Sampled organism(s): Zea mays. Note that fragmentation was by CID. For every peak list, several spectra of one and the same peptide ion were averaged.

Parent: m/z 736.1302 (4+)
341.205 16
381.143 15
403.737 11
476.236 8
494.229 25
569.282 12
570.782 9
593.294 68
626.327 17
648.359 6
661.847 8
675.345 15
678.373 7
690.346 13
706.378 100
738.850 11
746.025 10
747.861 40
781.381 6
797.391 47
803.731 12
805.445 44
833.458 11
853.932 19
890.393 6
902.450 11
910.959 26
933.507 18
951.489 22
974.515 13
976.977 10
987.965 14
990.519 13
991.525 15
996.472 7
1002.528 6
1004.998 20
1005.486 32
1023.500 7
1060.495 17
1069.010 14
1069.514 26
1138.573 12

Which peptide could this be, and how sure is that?
NHELVLVQGMNLVDEIWGDARPNPPK (99%)

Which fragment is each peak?
341.205,y3
381.143,b3
476.236,y9++
494.229,b4
569.282,y10++
593.294,b5
678.373,a6
690.346,y12++
706.378,b6
738.850,y13-H2O++
746.025,y20+++
747.861,y13++
797.391,y14++
805.445,b7
853.932,y15++
902.450,y16-NH3++
910.959,y16++
933.507,b8
951.489,y9
990.519,b9
991.525,b9 isotope
996.472,y18-NH3++
1004.998,y18++
1005.486,y18++ isotope
1060.495,y19-NH3++
1069.010,y19++
1069.514,y19++ isotope